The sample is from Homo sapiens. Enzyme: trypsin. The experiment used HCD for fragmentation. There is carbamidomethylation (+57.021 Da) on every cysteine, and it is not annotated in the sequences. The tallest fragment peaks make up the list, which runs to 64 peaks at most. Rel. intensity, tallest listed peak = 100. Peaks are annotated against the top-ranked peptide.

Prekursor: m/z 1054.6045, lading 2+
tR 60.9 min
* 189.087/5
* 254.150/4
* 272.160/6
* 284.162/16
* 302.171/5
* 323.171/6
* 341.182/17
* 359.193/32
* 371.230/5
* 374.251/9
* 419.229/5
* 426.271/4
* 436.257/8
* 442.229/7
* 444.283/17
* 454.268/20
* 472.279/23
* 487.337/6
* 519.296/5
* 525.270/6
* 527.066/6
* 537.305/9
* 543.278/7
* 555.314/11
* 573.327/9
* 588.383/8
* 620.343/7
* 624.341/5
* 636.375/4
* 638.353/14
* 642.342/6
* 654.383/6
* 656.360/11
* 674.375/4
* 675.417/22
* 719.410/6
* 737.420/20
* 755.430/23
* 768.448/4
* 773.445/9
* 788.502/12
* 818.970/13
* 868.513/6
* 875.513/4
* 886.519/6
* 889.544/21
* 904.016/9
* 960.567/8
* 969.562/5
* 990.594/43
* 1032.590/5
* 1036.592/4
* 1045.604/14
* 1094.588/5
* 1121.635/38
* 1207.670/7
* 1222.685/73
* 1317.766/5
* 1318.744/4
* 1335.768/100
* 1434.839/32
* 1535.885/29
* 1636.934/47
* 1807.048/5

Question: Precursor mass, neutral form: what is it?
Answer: Taking the proton mass 1.00728 off the m/z and then multiplying by 2 gives 2107.194 Da.

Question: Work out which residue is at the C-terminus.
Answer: K, that is, lysine.

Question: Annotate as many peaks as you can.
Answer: 374.251 y3; 487.337 y4; 588.383 y5; 675.417 y6; 788.502 y7; 889.544 y8; 990.594 y9; 1121.635 y10; 1222.685 y11; 1335.768 y12; 1434.839 y13; 1535.885 y14; 768.448 y14++; 1636.934 y15; 818.970 y15++; 875.513 y16++; 1807.048 y17; 904.016 y17++; 960.567 y18++; 189.087 b2; 302.171 b3; 359.193 b4; 472.279 b5; 573.327 b6; 674.375 b7; 773.445 b8; 886.519 b9; 1317.766 y12-H2O; 1318.744 y12-NH3; 284.162 b3-H2O; 341.182 b4-H2O; 454.268 b5-H2O; 555.314 b6-H2O; 656.360 b7-H2O; 755.430 b8-H2O; 868.513 b9-H2O; 969.562 b10-H2O; 444.283 a5; 1045.604 precursor-H2O++; 254.150 internal GIT-H2O; 272.160 internal GIT; 371.230 internal SLGI

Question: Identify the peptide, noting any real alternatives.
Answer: {"TSLGITTVLTMTTLSTIARK": "high, 99%"}

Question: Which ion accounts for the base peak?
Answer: For m/z 1335.768, the assignment is y12: the last 12 residues (LTMTTLSTIARK), charge 1+.